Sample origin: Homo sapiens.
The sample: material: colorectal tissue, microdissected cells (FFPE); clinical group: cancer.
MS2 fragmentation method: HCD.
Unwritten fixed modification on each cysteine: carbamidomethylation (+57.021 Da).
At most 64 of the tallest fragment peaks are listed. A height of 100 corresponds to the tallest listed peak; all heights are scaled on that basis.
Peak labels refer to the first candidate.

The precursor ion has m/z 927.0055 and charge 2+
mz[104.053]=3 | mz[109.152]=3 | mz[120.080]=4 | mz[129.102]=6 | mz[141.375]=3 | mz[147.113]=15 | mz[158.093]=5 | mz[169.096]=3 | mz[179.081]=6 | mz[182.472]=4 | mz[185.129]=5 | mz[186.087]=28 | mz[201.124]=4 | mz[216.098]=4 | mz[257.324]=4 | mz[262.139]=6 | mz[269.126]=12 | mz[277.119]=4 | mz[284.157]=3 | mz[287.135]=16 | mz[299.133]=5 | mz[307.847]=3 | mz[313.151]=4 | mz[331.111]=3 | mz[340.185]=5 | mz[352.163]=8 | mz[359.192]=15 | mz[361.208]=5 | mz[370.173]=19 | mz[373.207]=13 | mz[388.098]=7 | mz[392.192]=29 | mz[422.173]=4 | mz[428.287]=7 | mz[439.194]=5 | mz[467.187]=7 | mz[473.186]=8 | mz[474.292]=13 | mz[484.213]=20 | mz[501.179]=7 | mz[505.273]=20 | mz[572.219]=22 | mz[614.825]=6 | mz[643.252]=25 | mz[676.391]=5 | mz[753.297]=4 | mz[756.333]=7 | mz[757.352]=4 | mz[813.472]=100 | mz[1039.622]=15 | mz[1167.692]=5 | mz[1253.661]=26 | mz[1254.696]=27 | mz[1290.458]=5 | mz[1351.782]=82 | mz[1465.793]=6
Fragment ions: 813.472 = y7, 1351.782 = y12, 186.087 = b2, 484.213 = b5-18, 370.173 = b4-18, 287.135 = b3, 147.113 = y1, 474.292 = y4, 269.126 = b3-18, 129.102 = y1-18, 262.139 = y2, 676.391 = y12(2+), 299.133 = int NPS, 1167.692 = y10, 361.208 = y3, 158.093 = a2, 340.185 = int PLE, 313.151 = int TNP, 216.098 = int TN
Sequence: NATTNPSQLLPLELVDK
Posterior probability: 99%
PTMs: none
Formula: C81H137N21O28
Bond coverage: 9 of 16
Source protein: U6 snRNA-associated Sm-like protein LSm5 (LSM5, Q9Y4Y9)
Protein positions: 4-20
Taxon: Homo sapiens